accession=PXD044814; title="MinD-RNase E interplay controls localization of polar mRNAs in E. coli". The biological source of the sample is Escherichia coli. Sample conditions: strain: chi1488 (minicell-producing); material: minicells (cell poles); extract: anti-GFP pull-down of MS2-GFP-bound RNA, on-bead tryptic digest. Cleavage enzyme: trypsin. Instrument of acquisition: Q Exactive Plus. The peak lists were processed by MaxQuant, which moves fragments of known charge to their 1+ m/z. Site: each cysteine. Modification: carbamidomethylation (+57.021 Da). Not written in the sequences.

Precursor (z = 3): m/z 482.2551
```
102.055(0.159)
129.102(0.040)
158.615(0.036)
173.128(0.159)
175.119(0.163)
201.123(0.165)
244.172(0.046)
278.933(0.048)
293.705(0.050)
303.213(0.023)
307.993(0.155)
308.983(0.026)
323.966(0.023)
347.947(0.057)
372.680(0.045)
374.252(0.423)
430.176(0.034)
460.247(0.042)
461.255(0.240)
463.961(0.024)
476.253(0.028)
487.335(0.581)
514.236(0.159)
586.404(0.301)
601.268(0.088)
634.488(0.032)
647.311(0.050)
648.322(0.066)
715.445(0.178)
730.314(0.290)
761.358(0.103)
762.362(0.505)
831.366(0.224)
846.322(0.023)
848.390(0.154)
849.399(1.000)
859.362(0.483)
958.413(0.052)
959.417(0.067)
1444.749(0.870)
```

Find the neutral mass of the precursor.
Take the m/z, subtract 1.00728, multiply what remains by 3, and you get 1443.743 Da.

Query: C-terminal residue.
Arginine (R).

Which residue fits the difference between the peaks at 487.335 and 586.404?
The interval measures 99.069 and matches valine (V), residue mass 99.068.

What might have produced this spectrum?
GRGQDSEEVIAKR
ID confidence: 0.99

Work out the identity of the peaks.
102.055 imm E, 175.119 y1, 244.172 y4²⁺, 293.705 y5²⁺, 303.213 y2, 374.252 y3, 430.176 b8²⁺, 476.253 parent-H2O³⁺, 487.335 y4, 514.236 b5, 586.404 y5, 601.268 b6, 715.445 y6, 730.314 b7, 859.362 b8, 958.413 b9, 1444.749 parent

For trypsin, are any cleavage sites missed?
Yes, 2: after R2 and K12.

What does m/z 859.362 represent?
The annotation at m/z 859.362 is b8, which stands for the first 8 residues (GRGQDSEE), charge 1+.

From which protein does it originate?
Guanylate kinase (gmk, P60546), residues 137 to 149.

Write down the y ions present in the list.
y1, y2, y3, y4, y5 and y6.